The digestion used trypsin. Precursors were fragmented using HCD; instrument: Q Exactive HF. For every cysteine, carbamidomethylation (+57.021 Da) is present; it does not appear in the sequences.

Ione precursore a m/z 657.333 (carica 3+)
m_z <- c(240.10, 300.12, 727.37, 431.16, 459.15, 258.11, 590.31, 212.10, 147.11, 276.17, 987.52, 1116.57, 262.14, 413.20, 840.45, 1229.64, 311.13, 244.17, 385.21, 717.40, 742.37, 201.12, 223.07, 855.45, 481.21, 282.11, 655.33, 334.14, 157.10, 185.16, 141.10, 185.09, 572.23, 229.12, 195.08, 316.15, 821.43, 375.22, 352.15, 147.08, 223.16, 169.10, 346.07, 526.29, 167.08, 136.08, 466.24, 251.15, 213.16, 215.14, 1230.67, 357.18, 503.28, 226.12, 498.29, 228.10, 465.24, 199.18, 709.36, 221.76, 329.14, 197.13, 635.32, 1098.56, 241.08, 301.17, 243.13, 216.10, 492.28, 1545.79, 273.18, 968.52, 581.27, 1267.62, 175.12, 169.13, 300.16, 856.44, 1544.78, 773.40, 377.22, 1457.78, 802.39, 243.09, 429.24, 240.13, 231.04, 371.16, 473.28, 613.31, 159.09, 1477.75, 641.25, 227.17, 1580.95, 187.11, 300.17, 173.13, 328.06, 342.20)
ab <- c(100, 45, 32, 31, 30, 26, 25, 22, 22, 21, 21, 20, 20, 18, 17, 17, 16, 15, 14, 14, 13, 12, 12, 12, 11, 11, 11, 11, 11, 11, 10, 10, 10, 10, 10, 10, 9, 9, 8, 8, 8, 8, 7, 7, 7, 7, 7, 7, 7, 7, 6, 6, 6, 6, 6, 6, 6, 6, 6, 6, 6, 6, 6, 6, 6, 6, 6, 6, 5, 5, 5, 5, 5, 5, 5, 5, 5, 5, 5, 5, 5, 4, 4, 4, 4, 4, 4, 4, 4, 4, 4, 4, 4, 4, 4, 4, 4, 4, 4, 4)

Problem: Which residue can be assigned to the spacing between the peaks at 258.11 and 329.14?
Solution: The two peaks differ by 71.03; this matches alanine (A), residue mass 71.04.

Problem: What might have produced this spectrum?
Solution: EQAPSDLLEFLHSQIDK
How sure: high, 99%

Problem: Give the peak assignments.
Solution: 147.11 y1, 262.14 y2, 375.22 y3, 503.28 y4, 590.31 y5, 727.37 y6, 840.45 y7, 987.52 y8, 1116.57 y9, 1229.64 y10, 1544.78 y13, 821.43 y14(2+), 258.11 b2, 329.14 b3, 709.36 y6-18, 1098.56 y9-18, 240.10 b2-18, 241.08 b2-17, 311.13 b3-18, 282.11 PSD-18 internal, 300.12 PSD internal, 316.15 SDL internal, 342.20 DLL internal, 371.16 APSD internal, 413.20 PSDL internal, 429.24 SDLL internal, 466.24 LHSQ internal, 526.29 PSDLL internal, 1545.79 y13+i

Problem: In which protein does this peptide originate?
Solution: Chondroitin sulfate N-acetylgalactosaminyltransferase 2 (CSGALNACT2, Q8N6G5, Homo sapiens), residues 114 to 130.

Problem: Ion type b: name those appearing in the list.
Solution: b2 and b3.

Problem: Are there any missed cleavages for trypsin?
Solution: It has none.